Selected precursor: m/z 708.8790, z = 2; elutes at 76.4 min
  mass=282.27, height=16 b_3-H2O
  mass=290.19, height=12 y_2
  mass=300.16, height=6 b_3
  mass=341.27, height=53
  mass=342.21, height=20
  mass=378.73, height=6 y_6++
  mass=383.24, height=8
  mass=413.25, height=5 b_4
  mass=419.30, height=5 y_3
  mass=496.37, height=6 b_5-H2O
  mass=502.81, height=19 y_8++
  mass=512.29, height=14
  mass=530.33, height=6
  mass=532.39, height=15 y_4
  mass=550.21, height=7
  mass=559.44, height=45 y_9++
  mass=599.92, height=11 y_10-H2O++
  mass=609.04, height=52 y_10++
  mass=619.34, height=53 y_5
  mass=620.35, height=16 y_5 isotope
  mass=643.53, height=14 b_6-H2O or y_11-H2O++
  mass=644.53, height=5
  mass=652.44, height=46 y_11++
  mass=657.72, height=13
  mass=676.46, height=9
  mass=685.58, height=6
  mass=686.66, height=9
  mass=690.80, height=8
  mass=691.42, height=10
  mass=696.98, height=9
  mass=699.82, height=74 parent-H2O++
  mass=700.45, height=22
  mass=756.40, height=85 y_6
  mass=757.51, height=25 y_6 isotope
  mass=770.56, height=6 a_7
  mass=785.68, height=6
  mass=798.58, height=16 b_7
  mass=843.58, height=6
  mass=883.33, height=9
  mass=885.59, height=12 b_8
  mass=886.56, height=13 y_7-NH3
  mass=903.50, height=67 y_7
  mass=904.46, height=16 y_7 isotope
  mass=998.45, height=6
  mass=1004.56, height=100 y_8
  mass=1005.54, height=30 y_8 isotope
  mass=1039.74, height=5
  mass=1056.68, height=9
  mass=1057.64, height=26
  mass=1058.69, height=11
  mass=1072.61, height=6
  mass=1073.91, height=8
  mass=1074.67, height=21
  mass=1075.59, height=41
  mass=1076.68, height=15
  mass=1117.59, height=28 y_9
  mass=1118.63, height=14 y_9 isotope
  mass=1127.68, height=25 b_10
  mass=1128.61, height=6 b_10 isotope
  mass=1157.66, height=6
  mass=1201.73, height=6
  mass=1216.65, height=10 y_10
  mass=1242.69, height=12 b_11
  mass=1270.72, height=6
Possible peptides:
#1 ISVITFHSLEDR [99%]
Calculated mass: 1415.7409 Da; Error: +1.8 ppm; Bonds covered: 11 of 11; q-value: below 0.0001; From protein: Ribosomal RNA small subunit methyltransferase H (rsmH, A6QG79); Species: Staphylococcus aureus

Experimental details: The sample originates from Staphylococcus aureus subsp. aureus str. Newman. Sample conditions: strain: Newman; material: cells; medium: chemically defined medium without methionine; treatment: methionine addition after methionine deprivation; dose: 10 mM methionine; time: 240 min after methionine addition; method: Orbitrap Elite, label-free. The digesting enzyme was trypsin. Precursor fragmentation: CID. The fragment scans are low resolution (about ±0.5 m/z).